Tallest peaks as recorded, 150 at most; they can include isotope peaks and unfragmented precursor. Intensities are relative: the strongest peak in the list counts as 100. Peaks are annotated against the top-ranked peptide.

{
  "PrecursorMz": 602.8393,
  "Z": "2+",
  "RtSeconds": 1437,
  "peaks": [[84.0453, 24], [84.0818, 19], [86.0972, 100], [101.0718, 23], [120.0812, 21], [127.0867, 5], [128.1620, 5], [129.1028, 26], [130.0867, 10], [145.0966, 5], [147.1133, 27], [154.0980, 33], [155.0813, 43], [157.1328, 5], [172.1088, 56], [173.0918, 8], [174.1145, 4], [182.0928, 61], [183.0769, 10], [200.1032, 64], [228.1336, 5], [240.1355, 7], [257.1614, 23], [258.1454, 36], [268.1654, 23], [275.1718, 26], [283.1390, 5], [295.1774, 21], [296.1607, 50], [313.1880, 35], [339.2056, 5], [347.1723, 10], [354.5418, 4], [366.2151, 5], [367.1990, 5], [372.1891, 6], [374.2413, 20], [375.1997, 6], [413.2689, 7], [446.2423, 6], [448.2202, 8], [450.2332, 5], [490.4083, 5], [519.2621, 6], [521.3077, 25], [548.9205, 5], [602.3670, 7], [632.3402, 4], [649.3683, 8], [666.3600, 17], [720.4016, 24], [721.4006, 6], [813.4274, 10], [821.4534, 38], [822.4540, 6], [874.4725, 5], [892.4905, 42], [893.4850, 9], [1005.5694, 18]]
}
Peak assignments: y1 at 147.11, y2 at 275.17, y3 at 374.24, y4 at 521.31, y5 at 649.37, y6 at 720.40, y7 at 821.45, y8 at 892.49, y9 at 1005.57, b2 at 200.10, b3 at 313.19, y1-18 at 129.10, y1-17 at 130.09, y2-18 at 257.16, y2-17 at 258.15, y5-17 at 632.34, y8-18 at 874.47, b2-18 at 182.09, b2-17 at 183.08, b3-18 at 295.18, b3-17 at 296.16, b4-18 at 366.22, b4-17 at 367.20, b7-18 at 666.36, b8-18 at 813.43, a1 at 101.07, a2 at 172.11, internal AT-28 at 145.10, internal AT-18 at 155.08, internal AT at 173.09, internal VQ at 228.13, internal AQF at 347.17, internal ATAQ at 372.19, internal AQFV at 446.24, internal TAQF at 448.22, Q-17 immonium at 84.05, K-17 immonium at 84.08, L/I immonium at 86.10, F immonium at 120.08, y6 M+1 at 721.40, y7 M+1 at 822.45
Peptide matches:
1. QAIATAQFVQK [near certain]
Elemental formula: C54H89N15O16
Theoretical neutral mass: 1203.6612 Da
Mass error: +2.4 ppm
Matched intensity: 87%
Cleavages seen: 9 of 10
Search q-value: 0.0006
Protein match: LYR family protein (SMACR_08236, A0A8S8ZP55)

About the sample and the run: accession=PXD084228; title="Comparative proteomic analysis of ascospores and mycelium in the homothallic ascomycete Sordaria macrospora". This one is from Sordaria macrospora. The sample: genotype: wild type; medium: SWG medium. Digestion: trypsin. MS2 spectra: HCD, acquired on Q Exactive HF.